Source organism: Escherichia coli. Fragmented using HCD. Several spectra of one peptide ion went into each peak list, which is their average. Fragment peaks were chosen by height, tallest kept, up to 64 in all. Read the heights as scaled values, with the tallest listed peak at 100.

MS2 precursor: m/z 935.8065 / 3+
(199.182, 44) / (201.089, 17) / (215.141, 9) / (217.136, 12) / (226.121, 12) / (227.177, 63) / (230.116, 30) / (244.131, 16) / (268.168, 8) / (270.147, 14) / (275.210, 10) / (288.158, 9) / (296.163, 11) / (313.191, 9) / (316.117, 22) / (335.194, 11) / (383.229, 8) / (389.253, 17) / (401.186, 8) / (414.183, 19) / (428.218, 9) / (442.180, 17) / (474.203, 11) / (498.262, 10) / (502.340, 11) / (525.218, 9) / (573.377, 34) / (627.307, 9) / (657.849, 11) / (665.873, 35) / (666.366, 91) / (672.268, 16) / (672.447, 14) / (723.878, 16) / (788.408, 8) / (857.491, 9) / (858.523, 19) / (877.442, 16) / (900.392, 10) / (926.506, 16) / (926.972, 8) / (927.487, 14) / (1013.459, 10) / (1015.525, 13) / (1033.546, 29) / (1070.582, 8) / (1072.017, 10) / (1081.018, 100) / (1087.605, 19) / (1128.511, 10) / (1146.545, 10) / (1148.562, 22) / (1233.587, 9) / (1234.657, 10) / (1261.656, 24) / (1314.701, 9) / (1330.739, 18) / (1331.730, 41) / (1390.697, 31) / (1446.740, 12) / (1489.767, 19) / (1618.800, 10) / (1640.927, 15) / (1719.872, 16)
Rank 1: ILLSSMPGC(me)AVTEVEIDGVLHEYSTK
Assignment confidence: near certain, 99%
Theoretical neutral mass: 2804.3976 Da
Protein match: DNA-directed RNA polymerase subunit alpha (rpoA, P0A7Z4)
Residues: 46-71
Order not shown by the fragments: P7-V11, G18-V19, L20-H21, S24-K26
Ions assigned: y20++ = 1081.018; b2+ = 227.177; a2+ = 199.182; y12+ = 1390.697; y9+ = 1033.546; y11+ = 1261.656; y10+ = 1148.562; y13+ = 1489.767; y7+ = 877.442; y15+ = 1719.872; internal LSS-H2O = 270.147; y9-H2O+ = 1015.525; y3+ = 335.194; y14+ = 1618.800; y4+ = 498.262; y21++ = 1146.545; y20-H2O++ = 1072.017; y23++ = 1233.587; internal LSS = 288.158; y5+ = 627.307